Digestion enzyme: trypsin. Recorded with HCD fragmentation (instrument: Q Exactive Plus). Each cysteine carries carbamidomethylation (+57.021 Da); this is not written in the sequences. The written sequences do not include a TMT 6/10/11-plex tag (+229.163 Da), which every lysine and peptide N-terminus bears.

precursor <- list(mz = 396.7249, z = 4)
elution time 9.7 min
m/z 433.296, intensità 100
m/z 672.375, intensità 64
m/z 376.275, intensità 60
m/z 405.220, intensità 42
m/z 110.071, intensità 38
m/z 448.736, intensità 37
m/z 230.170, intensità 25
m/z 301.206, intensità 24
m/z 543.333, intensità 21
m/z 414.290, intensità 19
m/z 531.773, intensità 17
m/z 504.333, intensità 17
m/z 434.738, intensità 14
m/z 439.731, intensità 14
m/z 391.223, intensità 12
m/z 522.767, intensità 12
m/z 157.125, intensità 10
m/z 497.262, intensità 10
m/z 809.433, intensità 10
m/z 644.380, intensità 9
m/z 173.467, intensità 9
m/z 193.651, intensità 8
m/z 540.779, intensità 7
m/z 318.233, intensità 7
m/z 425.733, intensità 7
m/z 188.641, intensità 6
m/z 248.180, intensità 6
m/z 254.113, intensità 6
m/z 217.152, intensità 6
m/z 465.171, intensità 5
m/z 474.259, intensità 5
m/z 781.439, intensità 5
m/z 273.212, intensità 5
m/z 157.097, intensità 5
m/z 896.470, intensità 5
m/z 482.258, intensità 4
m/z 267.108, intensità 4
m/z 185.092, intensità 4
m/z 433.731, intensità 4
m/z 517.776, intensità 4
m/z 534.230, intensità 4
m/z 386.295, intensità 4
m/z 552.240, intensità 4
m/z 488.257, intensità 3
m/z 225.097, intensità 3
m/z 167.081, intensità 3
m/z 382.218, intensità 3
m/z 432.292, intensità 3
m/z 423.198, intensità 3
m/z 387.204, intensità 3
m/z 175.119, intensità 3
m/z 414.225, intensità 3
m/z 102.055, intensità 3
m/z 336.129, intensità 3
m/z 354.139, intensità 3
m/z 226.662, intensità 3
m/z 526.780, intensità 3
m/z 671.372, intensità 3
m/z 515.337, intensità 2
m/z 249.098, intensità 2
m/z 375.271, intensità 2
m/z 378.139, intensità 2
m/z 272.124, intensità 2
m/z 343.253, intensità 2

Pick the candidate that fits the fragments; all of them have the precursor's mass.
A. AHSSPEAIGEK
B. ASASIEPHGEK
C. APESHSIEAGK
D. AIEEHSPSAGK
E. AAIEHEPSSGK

Best fit: D
Count the b and y ions that match: 3 for A, 3 for B, 7 for C, 15 for D and 5 for E.

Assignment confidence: 99%
Assignments: y1 = 376.28, y1²⁺ = 188.64, y2 = 433.30, y2²⁺ = 217.15, y3 = 504.33, b1 = 301.21, b2 = 414.29, b3 = 543.33, b4 = 672.38, b5 = 809.43, b5²⁺ = 405.22, b6 = 896.47, b6²⁺ = 448.74, b7²⁺ = 497.26, b8²⁺ = 540.78, b6-H2O²⁺ = 439.73, b7-H2O²⁺ = 488.26, b8-H2O²⁺ = 531.77, a1 = 273.21, a2 = 386.30, a3 = 515.34, a4 = 644.38, a5 = 781.44, int(SP-CO) = 157.10, int(SP-H2O) = 167.08, int(SP) = 185.09, int(HS) = 225.10, int(EH-H2O) = 249.10, int(SPS-H2O) = 254.11, int(EH) = 267.11, int(SPS) = 272.12, int(EHS-H2O) = 336.13, int(EHS) = 354.14, E immonium = 102.06, H immonium = 110.07, whole tag = 230.17